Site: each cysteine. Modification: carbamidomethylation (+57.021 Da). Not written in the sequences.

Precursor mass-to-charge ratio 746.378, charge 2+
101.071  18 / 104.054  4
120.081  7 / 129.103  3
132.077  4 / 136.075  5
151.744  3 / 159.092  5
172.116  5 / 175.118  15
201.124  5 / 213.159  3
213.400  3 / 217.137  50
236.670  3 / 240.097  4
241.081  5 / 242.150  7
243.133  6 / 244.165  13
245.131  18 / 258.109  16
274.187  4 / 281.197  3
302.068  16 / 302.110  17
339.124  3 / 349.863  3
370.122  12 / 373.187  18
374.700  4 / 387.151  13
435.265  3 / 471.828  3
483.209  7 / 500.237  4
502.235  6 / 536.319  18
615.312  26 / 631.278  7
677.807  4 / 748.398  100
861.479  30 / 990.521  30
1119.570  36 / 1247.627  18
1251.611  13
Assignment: MLQEELPDYVVR
Confidence in the match: confident, 99%
Monoisotopic mass: 1490.7439 Da
Bonds covered: 8 of 11
Species: Liquorilactobacillus hordei
Precursor neutral mass: 1490.741 Da
Order not fixed by the main ion series: M1-L2, P7-D8, Y9-V10
Interpreted peaks: 101.071: imm(Q), 104.054: imm(M), 136.075: imm(Y), 175.118: y1+, 217.137: a2+, 240.097: internal QE-H2O, 242.150: internal LQ, 243.133: internal EL, 245.131: b2+, 258.109: internal QE, 274.187: y2+, 373.187: b3+, 374.700: y6++, 387.151: internal QEE, 500.237: internal LQEE, 502.235: b4+, 536.319: y4+, 615.312: y10-H2O++, 631.278: b5+, 748.398: y6+, 861.479: y7+, 990.521: y8+, 1119.570: y9+, 1247.627: y10+

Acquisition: Conditions of this sample: organism: Liquorilactobacillus hordei; strain: TMW 1.1822; material: whole culture cells; treatment: none (single culture); time: 10 hour; medium: water kefir medium. The proteins were cleaved with trypsin. The spectra come from Q Exactive HF, and fragmentation was by HCD.